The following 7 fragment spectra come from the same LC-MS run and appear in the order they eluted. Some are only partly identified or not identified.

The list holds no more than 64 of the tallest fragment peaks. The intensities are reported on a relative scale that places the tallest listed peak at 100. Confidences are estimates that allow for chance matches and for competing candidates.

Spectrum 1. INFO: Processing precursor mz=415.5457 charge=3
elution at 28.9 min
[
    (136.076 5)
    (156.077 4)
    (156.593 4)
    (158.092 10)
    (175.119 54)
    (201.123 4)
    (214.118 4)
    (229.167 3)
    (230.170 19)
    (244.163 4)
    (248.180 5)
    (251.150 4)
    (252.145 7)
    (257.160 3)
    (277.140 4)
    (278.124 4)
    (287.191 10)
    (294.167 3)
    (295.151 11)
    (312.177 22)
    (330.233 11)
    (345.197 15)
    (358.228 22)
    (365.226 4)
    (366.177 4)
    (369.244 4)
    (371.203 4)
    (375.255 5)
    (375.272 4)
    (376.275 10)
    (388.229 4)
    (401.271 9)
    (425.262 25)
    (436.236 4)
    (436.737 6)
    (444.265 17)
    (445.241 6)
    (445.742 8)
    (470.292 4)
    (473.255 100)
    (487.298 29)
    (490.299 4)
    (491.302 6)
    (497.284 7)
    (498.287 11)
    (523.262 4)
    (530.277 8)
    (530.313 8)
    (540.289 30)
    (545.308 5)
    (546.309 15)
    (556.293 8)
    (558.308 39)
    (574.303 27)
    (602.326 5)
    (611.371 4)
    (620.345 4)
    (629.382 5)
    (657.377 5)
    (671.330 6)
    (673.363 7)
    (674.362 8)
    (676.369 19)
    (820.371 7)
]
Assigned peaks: y1 +R = 175.119, y2 +H = 312.177, y2(2+) = 156.593, y3 +I = 425.262, y4 +D = 540.289, y5 +M = 671.330, b1 +[+229.1629]-G = 287.191, b2 +A = 358.228, b3 +D = 473.255, b4 +T = 574.303, b6 +MD = 820.371, y1-NH3 = 158.092, y2-H2O = 294.167, y2-NH3 = 295.151, y4-NH3 = 523.262, b4-H2O = 556.293, a2 = 330.233, a4 = 546.309, int(IH) = 251.150, int(DIH) = 366.177, tag ion = 230.170
Best match: [+229.1629]-GADTMDIHR - very high, 99%
Calculated monoisotopic mass: 1243.6182 Da | Matched intensity: 55% | Backbone bonds with an ion: 8 of 8 | Protein's organism: Drosophila melanogaster | Order taken from the database: none

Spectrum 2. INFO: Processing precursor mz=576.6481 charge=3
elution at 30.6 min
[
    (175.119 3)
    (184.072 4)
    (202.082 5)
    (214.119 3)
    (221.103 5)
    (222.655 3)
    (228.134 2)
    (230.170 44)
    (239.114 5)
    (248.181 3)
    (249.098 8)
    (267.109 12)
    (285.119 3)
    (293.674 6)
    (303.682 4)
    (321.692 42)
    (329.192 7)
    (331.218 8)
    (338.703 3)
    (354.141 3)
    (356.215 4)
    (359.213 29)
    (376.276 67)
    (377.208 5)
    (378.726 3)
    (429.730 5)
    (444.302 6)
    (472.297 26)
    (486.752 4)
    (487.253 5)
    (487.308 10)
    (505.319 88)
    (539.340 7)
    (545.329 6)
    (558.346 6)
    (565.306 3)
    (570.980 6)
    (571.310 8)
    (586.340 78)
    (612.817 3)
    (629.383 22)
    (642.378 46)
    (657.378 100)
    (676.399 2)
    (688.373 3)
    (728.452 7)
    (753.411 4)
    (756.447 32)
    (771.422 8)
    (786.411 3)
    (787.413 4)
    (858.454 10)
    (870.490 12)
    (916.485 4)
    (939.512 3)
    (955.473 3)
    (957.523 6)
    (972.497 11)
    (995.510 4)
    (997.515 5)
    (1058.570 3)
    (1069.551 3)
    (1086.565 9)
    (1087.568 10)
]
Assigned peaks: y1 +K[+229.1629] = 376.276, y2 +E = 505.319, y3 +H = 642.378, y3(2+) = 321.692, y4 +E = 771.422, y5 +S = 858.454, y5(2+) = 429.730, y6 +N = 972.497, y6(2+) = 486.752, b1 +[+229.1629]-E = 359.213, b2 +I = 472.297, b3 +N = 586.340, b4 +A = 657.378, b5 +V = 756.447, b6 +N = 870.490, b7 +S = 957.523, b8 +E = 1086.565, y2-H2O = 487.308, y4-H2O = 753.411, y4-H2O(2+) = 377.208, y6-NH3 = 955.473, b7-H2O = 939.512, a1 = 331.218, a2 = 444.302, a3 = 558.346, a4 = 629.383, a5 = 728.452, a8 = 1058.570, prec-NH3(3+) = 570.980, int(NS-H2O) = 184.072, int(NS) = 202.082, int(VN) = 214.119, int(IN) = 228.134, int(EH-CO) = 239.114, int(EH-H2O) = 249.098, int(EH) = 267.109, int(SEH) = 354.141, tag ion = 230.170, y6(2+)+i = 487.253, prec-NH3(3+)+i = 571.310, b8+i = 1087.568
Best match: [+229.1629]-EINAVNSEHEK[+229.1629] - very high, 99%
Calculated monoisotopic mass: 1726.9256 Da | Matched intensity: 90% | Backbone bonds with an ion: 10 of 10 | Protein's organism: Drosophila melanogaster | Order taken from the database: none

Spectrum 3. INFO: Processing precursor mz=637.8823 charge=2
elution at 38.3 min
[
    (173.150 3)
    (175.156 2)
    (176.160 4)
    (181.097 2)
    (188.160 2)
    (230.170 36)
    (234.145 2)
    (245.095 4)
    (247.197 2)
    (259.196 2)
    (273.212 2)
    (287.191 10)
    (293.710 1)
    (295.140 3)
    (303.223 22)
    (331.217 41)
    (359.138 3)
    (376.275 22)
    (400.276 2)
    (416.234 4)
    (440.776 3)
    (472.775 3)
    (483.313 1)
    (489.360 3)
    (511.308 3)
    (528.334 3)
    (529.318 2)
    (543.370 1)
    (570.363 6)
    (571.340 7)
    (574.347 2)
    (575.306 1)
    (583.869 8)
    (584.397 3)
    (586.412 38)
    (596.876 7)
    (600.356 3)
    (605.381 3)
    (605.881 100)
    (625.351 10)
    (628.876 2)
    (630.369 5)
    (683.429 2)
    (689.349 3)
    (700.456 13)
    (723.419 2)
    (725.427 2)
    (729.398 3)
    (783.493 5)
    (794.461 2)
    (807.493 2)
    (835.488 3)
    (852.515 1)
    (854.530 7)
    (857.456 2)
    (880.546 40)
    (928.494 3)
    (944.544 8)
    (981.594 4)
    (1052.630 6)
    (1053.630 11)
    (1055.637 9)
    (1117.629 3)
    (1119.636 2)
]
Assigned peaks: y1 +K[+229.1629] = 376.275, y2 +I = 489.360, y3 +P = 586.412, y4 +N = 700.456, y6 +PM[+15.9949] = 944.544, y6(2+) = 472.775, b1 +[+229.1629]-T = 331.217, b3 +PM[+15.9949] = 575.306, b4 +N = 689.349, y4-NH3 = 683.429, y5-CH4SO = 783.493, y6-CH4SO = 880.546, y6-CH4SO(2+) = 440.776, b3-CH4SO = 511.308, b4-CH4SO = 625.351, b6-CH4SO = 835.488, a1 = 303.223, a2 = 400.276, prec-CH4SO(2+) = 605.881, prec-H2O(2+) = 628.876, int(PM[+15.9949]N) = 359.138, tag ion = 230.170
Best match: [+229.1629]-TPM[+15.9949]NPIK[+229.1629] - very high, 99%
Calculated monoisotopic mass: 1273.7470 Da | Matched intensity: 70% | Backbone bonds with an ion: 5 of 6 | Order taken from the database: P2-M3

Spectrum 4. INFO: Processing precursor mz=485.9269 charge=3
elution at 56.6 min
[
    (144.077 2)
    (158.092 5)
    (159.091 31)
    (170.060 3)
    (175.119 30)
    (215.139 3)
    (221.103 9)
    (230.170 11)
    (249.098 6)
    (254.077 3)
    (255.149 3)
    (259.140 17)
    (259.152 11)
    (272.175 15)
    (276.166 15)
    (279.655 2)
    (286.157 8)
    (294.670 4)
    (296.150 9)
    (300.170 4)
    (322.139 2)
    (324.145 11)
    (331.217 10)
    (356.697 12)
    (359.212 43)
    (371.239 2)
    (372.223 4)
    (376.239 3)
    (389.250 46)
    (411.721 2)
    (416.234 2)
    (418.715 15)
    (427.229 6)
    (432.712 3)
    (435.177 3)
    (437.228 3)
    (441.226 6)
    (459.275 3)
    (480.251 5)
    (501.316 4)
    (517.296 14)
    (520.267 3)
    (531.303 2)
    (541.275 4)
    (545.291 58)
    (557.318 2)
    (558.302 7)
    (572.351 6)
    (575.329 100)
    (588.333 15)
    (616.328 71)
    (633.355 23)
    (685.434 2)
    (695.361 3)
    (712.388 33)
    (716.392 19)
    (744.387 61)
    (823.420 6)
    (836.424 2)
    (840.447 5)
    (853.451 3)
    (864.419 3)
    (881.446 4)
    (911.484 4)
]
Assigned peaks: y1 +R = 175.119, y2 +T = 276.166, y3 +I = 389.250, y4 +W = 575.329, y5 +H = 712.388, y5(2+) = 356.697, y6 +Q = 840.447, y7 +A = 911.484, b1 +[+229.1629]-E = 359.212, b2 +W = 545.291, b3 +A = 616.328, b4 +Q = 744.387, b5 +H = 881.446, b5(2+) = 441.226, y1-NH3 = 158.092, y2-NH3 = 259.140, y3-H2O = 371.239, y3-NH3 = 372.223, y4-H2O = 557.318, y4-NH3 = 558.302, y4-NH3(2+) = 279.655, y5-NH3 = 695.361, y6-NH3 = 823.420, y6-H2O(2+) = 411.721, b5-NH3 = 864.419, b5-NH3(2+) = 432.712, a1 = 331.217, a2 = 517.296, a3 = 588.333, a4 = 716.392, a5 = 853.451, prec-NH3(3+) = 480.251, int(IT) = 215.139, int(WI-CO) = 272.175, int(HW-CO) = 296.150, int(WI) = 300.170, int(HW) = 324.145, int(HWI) = 437.228, W immonium = 159.091, tag ion = 230.170
Best match: [+229.1629]-EWAQHWITR - very high, 99%
Calculated monoisotopic mass: 1454.7622 Da | Matched intensity: 84% | Backbone bonds with an ion: 8 of 8 | Protein's organism: Drosophila melanogaster | Order taken from the database: none

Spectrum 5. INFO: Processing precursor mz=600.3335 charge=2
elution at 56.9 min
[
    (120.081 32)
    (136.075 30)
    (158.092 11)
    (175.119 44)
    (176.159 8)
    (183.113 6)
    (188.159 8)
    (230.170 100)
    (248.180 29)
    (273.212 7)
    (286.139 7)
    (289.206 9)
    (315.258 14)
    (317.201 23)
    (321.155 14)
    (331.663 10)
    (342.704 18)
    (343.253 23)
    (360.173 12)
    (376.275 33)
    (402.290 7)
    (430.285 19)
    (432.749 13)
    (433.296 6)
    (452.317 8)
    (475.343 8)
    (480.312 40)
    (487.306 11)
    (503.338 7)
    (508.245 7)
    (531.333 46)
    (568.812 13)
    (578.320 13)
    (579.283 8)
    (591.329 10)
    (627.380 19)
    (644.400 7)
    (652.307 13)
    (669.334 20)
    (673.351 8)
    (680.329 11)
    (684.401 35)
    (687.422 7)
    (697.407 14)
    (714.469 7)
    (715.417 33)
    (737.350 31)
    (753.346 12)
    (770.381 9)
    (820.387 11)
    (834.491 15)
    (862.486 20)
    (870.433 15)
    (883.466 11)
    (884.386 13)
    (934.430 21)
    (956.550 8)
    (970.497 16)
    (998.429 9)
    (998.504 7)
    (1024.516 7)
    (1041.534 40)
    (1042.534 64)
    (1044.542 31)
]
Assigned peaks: y1 +R = 175.119, y5 = 669.334, y6 +T = 770.381, y7 +L = 883.466, b1 +[+229.1629]-S = 317.201, b2 +L = 430.285, b3 +T = 531.333, b5 +PS = 715.417, b6 +F = 862.486, y1-NH3 = 158.092, y2-NH3 = 321.155, y5-NH3 = 652.307, b5-H2O = 697.407, a1 = 289.206, a2 = 402.290, a3 = 503.338, a5 = 687.422, a6 = 834.491, prec-H2O(2+) = 591.329, int(TPS) = 286.139, F immonium = 120.081, Y immonium = 136.075, tag ion = 230.170
Best match: [+229.1629]-SLTPSFYR - very high, 99%
Calculated monoisotopic mass: 1198.6549 Da | Matched intensity: 43% | Backbone bonds with an ion: 6 of 7 | Protein's organism: Drosophila melanogaster | Order taken from the database: P4-S5

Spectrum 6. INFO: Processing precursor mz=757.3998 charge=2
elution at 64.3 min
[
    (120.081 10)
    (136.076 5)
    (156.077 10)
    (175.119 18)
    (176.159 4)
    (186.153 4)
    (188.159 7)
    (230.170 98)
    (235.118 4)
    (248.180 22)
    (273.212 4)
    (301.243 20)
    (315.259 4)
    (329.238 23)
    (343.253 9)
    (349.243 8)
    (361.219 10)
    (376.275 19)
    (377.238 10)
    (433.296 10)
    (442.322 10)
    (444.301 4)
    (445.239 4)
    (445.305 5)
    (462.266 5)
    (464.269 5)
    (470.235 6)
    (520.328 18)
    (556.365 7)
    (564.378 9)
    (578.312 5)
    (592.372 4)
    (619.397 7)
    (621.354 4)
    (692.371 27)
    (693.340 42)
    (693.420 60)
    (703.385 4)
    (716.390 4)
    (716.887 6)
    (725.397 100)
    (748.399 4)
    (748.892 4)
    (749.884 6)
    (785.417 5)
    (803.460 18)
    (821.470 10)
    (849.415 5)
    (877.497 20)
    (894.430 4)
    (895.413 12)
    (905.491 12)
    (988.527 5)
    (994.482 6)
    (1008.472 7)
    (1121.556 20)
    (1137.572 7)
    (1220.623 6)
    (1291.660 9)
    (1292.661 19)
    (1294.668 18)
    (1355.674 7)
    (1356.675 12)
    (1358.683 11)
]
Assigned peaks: y1 +R = 175.119, y3 +SV = 361.219, y4 +T = 462.266, b1 +[+229.1629]-V = 329.238, b2 +L = 442.322, b3 +N = 556.365, b6 +SDF = 905.491, y4-NH3 = 445.239, y6-CH4SO = 692.371, y8-CH4SO = 894.430, y9-CH4SO = 1008.472, y10-CH4SO = 1121.556, b7-CH4SO = 988.527, a1 = 301.243, a6 = 877.497, prec-CH4SO(2+) = 725.397, F immonium = 120.081, tag ion = 230.170
Best match: [+229.1629]-VLNSDFM[+15.9949]TSVR - high, 90%
Calculated monoisotopic mass: 1512.7809 Da | Matched intensity: 46% | Backbone bonds with an ion: 7 of 10 | Protein's organism: Drosophila melanogaster | Order taken from the database: S4-F6, S9-V10

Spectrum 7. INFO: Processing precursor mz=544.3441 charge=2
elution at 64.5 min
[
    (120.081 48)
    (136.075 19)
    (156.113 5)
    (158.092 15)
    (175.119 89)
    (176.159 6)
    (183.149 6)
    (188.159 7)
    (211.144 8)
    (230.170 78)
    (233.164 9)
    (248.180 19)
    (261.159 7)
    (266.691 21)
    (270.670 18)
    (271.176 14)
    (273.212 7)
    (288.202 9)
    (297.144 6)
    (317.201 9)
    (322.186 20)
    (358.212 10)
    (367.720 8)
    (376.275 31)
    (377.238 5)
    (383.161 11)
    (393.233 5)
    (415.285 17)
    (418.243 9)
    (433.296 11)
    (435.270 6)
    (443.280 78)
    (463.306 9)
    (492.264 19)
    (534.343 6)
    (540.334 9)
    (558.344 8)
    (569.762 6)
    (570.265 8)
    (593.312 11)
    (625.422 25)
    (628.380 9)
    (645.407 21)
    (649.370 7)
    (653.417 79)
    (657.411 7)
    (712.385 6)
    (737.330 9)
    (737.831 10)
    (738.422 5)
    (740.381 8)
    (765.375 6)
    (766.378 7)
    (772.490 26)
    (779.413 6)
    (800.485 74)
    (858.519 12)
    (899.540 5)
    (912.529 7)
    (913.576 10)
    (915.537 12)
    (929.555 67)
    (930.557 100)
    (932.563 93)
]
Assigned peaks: y1 +R = 175.119, y2 +L = 288.202, y3 +F = 435.270, y4 +V = 534.343, b4 = 653.417, b5 +F = 800.485, b6 +L = 913.576, y1-NH3 = 158.092, y2-NH3 = 271.176, y3-NH3 = 418.243, a4 = 625.422, a5 = 772.490, F immonium = 120.081, tag ion = 230.170
Best match: [+229.1629]-INPVFLR - moderate, 80%; alternatively another sequence or form - very low, 20%

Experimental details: Derived from Drosophila melanogaster. Enzymatic digestion was performed using trypsin. MS/MS on Orbitrap Fusion, fragmentation by HCD.